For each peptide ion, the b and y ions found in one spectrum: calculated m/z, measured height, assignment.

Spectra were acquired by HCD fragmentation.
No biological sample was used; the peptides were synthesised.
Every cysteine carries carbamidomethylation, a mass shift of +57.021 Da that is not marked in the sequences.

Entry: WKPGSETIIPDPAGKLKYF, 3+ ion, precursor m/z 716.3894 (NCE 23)
- 166.0863 | 4 <y1+>
- 315.1815 | 40 <b2+>
- 329.1496 | 7 <y2+>
- 393.6927 | 1 <b7++>
- 450.2347 | 8 <b8++>
- 457.2445 | 2 <y3+>
- 462.2711 | 41 <y8++>
- 506.7767 | 8 <b9++>
- 519.7845 | 1 <y9++>
- 555.3031 | 1 <b10++>
- 568.3110 | 52 <y10++>
- 570.3286 | 1 <y4+>
- 612.8166 | 3 <b11++>
- 624.8530 | 5 <y11++>
- 685.3304 | 1 <b6+>
- 696.8615 | 1 <b13++>
- 731.9188 | 1 <y13++>
- 755.4450 | 2 <y6+>
- 786.3781 | 2 <b7+>
- 789.4197 | 1 <b15++>
- 796.4401 | 1 <y14++>
- 826.4822 | 2 <y7+>
- 845.9618 | 2 <b16++>
- 868.4669 | 1 <y16++>
- 899.4622 | 11 <b8+>
- 910.0093 | 5 <b17++>
- 916.9933 | 100 <y17++>
- 923.5349 | 11 <y8+>
- 1012.5462 | 17 <b9+>
- 1038.5619 | 1 <y9+>
- 1135.6146 | 20 <y10+>
- 1224.6259 | 7 <b11+>
- 1248.6987 | 2 <y11+>

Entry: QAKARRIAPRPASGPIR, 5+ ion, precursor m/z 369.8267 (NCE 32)
- 175.1190 | 77 <y1+>
- 193.1315 | 36 <y3++>
- 221.6423 | 3 <y4++>
- 288.2030 | 100 <y2+>
- 385.2558 | 37 <y3+>
- 399.2350 | 3 <b4+>
- 412.7643 | 3 <b7++>
- 442.2773 | 19 <y4+>
- 475.7802 | 11 <y9++>
- 487.6234 | 6 <b14+++>
- 496.8092 | 3 <b9++>
- 511.2987 | 7 <y10++>
- 529.3093 | 13 <y5+>
- 567.8408 | 7 <y11++>
- 600.3464 | 5 <y6+>
- 697.3992 | 5 <y7+>

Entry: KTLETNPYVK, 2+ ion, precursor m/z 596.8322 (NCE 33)
- 147.1128 | 45 <y1+>
- 230.1499 | 14 <b2+>
- 246.1812 | 31 <y2+>
- 343.2340 | 5 <b3+>
- 344.1872 | 11 <b6++>
- 361.1976 | 2 <y6++>
- 392.7136 | 7 <b7++>
- 409.2445 | 6 <y3+>
- 472.2766 | 5 <b4+>
- 506.2973 | 84 <y4+>
- 573.3243 | 5 <b5+>
- 620.3402 | 16 <y5+>
- 687.3672 | 86 <b6+>
- 721.3879 | 38 <y6+>
- 784.4199 | 7 <b7+>
- 850.4305 | 48 <y7+>
- 947.4833 | 25 <b8+>
- 963.5146 | 91 <y8+>
- 1046.5516 | 29 <b9+>
- 1064.5623 | 100 <y9+>

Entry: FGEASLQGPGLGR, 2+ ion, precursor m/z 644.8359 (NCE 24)
- 175.1190 | 5 <y1+>
- 205.0972 | 17 <b2+>
- 232.1404 | 24 <y2+>
- 334.1397 | 28 <b3+>
- 342.6930 | 1 <y7++>
- 345.2245 | 3 <y3+>
- 399.2350 | 1 <y8++>
- 402.2459 | 2 <y4+>
- 405.1768 | 24 <b4+>
- 442.7511 | 1 <y9++>
- 478.2696 | 4 <y10++>
- 492.2089 | 9 <b5+>
- 499.2987 | 28 <y5+>
- 542.7909 | 7 <y11++>
- 556.3202 | 100 <y6+>
- 571.3016 | 7 <y12++>
- 605.2930 | 12 <b6+>
- 684.3787 | 62 <y7+>
- 733.3515 | 16 <b7+>
- 790.3730 | 4 <b8+>
- 797.4628 | 27 <y8+>
- 884.4948 | 41 <y9+>
- 887.4258 | 1 <b9+>
- 944.4472 | 1 <b10+>
- 955.5320 | 22 <y10+>
- 1057.5312 | 4 <b11+>
- 1084.5746 | 3 <y11+>
- 1114.5527 | 1 <b12+>
- 1141.5961 | 4 <y12+>

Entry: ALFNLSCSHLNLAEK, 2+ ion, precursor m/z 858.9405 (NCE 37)
- 147.1128 | 45 <y1+>
- 185.1284 | 100 <b2+>
- 276.1554 | 34 <y2+>
- 332.1969 | 27 <b3+>
- 347.1925 | 42 <y3+>
- 446.2398 | 28 <b4+>
- 460.2766 | 23 <y4+>
- 536.2662 | 4 <y9++>
- 559.3239 | 18 <b5+>
- 574.3195 | 50 <y5+>
- 579.7822 | 6 <y10++>
- 636.3243 | 6 <y11++>
- 687.4036 | 38 <y6+>
- 824.4625 | 26 <y7+>
- 911.4945 | 31 <y8+>
- 1030.4774 | 16 <b9+>
- 1071.5251 | 31 <y9+>
- 1143.5615 | 8 <b10+>
- 1158.5571 | 71 <y10+>
- 1257.6045 | 18 <b11+>
- 1271.6412 | 14 <y11+>
- 1385.6842 | 13 <y12+>

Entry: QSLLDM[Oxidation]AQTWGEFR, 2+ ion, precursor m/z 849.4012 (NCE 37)
- 175.1190 | 43 <y1+>
- 216.0979 | 57 <b2+>
- 322.1874 | 100 <y2+>
- 329.1819 | 66 <b3+>
- 442.2660 | 2 <b4+>
- 451.2299 | 9 <y3+>
- 508.2514 | 60 <y4+>
- 557.2930 | 3 <b5+>
- 694.3307 | 63 <y5+>
- 795.3784 | 92 <y6+>
- 923.4370 | 60 <y7+>
- 994.4741 | 94 <y8+>
- 1004.4717 | 4 <b9+>
- 1141.5095 | 12 <y9+>
- 1256.5365 | 18 <y10+>
- 1369.6205 | 9 <y11+>

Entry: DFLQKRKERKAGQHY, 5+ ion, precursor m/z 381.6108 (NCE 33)
- 182.0812 | 63 <y1+>
- 263.1026 | 6 <b2+>
- 287.1559 | 1 <y7+++>
- 319.1401 | 19 <y2+>
- 394.7243 | 1 <b6++>
- 401.2315 | 6 <b9+++>
- 424.9022 | 7 <y10+++>
- 443.9298 | 11 <b10+++>
- 467.6005 | 51 <y11+++>
- 467.6089 | 51 <b11+++>
- 494.7516 | 2 <y8++>
- 504.2201 | 1 <y4+>
- 510.2867 | 100 <y12+++>
- 547.9814 | 33 <y13+++>
- 558.7991 | 4 <y9++>
- 703.3522 | 2 <y6+>

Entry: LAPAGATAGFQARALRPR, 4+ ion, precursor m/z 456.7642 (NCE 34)
- 175.1190 | 7 <y1+>
- 185.1284 | 22 <b2+>
- 271.1821 | 1 <y4++>
- 272.1717 | 7 <y2+>
- 282.1812 | 3 <b3+>
- 391.2318 | 6 <y10+++>
- 414.9108 | 13 <y11+++>
- 420.2697 | 3 <y7++>
- 448.5934 | 55 <y12+++>
- 472.2724 | 31 <y13+++>
- 484.2990 | 8 <y8++>
- 491.2795 | 100 <y14+++>
- 514.9586 | 78 <y15+++>
- 518.2950 | 4 <b16+++>
- 547.3095 | 16 <y16+++>
- 557.8333 | 11 <y9++>
- 586.3440 | 87 <y10++>
- 612.3940 | 1 <y5+>
- 621.8625 | 95 <y11++>
- 672.3864 | 91 <y12++>
- 698.8884 | 5 <b15++>
- 707.9049 | 23 <y13++>
- 736.4156 | 87 <y14++>
- 771.9342 | 54 <y15++>
- 776.9390 | 2 <b16++>

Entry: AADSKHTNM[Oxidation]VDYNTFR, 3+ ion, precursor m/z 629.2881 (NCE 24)
- 143.0815 | 27 <b2+>
- 413.1961 | 18 <b8++>
- 486.7138 | 32 <b9++>
- 536.2480 | 29 <b10++>
- 537.2780 | 19 <y4+>
- 588.2611 | 9 <y9++>
- 593.7615 | 41 <b11++>
- 638.7850 | 7 <y10++>
- 700.3413 | 47 <y5+>
- 707.3145 | 10 <y11++>
- 732.3146 | 6 <b13++>
- 814.8779 | 47 <y13++>
- 815.3682 | 93 <y6+>
- 872.3914 | 100 <y14++>
- 907.9100 | 7 <y15++>
- 914.4366 | 27 <y7+>
- 1061.4720 | 7 <y8+>